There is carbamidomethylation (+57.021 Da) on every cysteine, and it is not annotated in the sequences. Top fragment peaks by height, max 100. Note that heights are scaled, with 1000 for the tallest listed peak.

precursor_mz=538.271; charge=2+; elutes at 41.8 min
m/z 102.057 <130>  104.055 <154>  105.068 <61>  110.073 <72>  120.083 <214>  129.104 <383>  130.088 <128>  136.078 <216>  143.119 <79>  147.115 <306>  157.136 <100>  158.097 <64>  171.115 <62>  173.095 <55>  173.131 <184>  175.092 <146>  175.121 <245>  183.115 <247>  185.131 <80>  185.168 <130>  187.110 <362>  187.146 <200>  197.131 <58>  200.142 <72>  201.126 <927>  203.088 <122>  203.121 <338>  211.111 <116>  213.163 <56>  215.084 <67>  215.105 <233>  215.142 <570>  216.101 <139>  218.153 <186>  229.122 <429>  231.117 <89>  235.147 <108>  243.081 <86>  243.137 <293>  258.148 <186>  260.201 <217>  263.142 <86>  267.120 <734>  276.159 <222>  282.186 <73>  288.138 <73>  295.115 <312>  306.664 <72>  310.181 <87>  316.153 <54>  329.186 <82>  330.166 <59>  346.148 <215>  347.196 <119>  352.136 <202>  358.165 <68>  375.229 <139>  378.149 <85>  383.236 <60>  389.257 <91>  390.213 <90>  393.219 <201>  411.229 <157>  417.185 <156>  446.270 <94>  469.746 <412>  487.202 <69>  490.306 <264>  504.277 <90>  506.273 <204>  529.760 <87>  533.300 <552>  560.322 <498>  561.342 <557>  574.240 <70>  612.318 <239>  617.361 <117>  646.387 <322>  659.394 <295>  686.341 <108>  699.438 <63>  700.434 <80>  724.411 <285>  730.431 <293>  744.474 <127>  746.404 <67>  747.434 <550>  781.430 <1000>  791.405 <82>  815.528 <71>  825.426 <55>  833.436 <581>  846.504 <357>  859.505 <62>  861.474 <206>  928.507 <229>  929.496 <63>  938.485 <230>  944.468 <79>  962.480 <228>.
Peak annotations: 175.121 -> y1, 389.257 -> y3, 490.306 -> y4, 561.342 -> y5, 724.411 -> y6, 781.430 -> y7, 928.507 -> y8, 295.115 -> b2, 352.136 -> b3, 158.097 -> y1-NH3, 231.117 -> b2-CH4SO, 288.138 -> b3-CH4SO, 267.120 -> a2, 506.273 -> precursor-CH4SO^2+, 529.760 -> precursor-NH3^2+, 104.055 -> imm. M, 120.083 -> imm. F, 136.078 -> imm. Y
Call: M[+15.9949]FGYATTLR, 99%
Intensity explained: 25%
Backbone bonds with an ion: 7 of 8
Neutral mass: 1074.527 Da
Termini: one end was not made by the enzyme
Order not fixed by the main ion series: T7-L8

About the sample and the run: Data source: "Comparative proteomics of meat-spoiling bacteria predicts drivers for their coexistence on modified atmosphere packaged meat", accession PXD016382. Recorded for this sample: material: bacterial cells; medium: meat simulation medium; time: exponential growth phase. Proteolysis: trypsin. Fragmentation was carried out by HCD, with Q Exactive HF-X as the instrument.